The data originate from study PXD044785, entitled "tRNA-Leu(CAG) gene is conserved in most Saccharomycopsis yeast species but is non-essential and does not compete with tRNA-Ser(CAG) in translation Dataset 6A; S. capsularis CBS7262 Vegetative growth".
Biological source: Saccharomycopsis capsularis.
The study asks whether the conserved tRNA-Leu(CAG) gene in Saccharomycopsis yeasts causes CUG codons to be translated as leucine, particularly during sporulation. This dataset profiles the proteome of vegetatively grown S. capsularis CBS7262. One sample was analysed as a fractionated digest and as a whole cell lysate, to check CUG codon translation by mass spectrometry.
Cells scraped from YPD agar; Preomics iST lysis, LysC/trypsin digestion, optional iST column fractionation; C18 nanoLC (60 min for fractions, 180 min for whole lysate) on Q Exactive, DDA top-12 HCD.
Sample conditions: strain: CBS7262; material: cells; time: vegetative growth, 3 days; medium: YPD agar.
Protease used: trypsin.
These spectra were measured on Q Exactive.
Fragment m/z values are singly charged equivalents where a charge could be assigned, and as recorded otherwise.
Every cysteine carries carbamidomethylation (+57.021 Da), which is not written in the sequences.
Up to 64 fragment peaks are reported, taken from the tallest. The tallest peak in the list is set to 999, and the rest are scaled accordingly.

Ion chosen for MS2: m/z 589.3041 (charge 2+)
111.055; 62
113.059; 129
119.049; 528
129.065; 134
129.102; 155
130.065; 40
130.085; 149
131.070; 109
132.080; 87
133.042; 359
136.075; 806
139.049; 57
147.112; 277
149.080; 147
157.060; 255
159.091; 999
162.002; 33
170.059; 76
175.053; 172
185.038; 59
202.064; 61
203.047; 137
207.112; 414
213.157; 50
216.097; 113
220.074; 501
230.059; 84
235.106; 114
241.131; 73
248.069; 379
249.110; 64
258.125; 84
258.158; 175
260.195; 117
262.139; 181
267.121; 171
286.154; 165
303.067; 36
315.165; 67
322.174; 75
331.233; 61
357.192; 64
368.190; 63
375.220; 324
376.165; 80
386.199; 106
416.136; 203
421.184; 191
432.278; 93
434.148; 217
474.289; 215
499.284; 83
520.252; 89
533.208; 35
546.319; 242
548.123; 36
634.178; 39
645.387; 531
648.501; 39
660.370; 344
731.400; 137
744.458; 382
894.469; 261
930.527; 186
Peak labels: 159.091 = imm(W), 645.387 = y6, 220.074 = a2, 744.458 = y7, 248.069 = b2, 133.042 = a1, 147.112 = y1, 546.319 = y5, 434.148 = b3, 416.136 = b3-H2O, 930.527 = y8, 258.158 = int. WV-CO, 286.154 = int. WV, 129.102 = y1-H2O, 130.085 = y1-NH3, 260.195 = y2, 216.097 = int. NT, 386.199 = int. VNTA, 432.278 = y4, 230.059 = b2-H2O, 315.165 = int. VNT, 331.233 = y3, 533.208 = b4
Sequence: CSWVVNTALK, probability 0.99
Calculated mass: 1176.5961 Da; Error: -2.1 ppm; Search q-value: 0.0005; Source protein: Farnesyl pyrophosphate synthase (DASC09_024660, A0AAV5QKC7); Order not fixed by the main ion series: C1-S2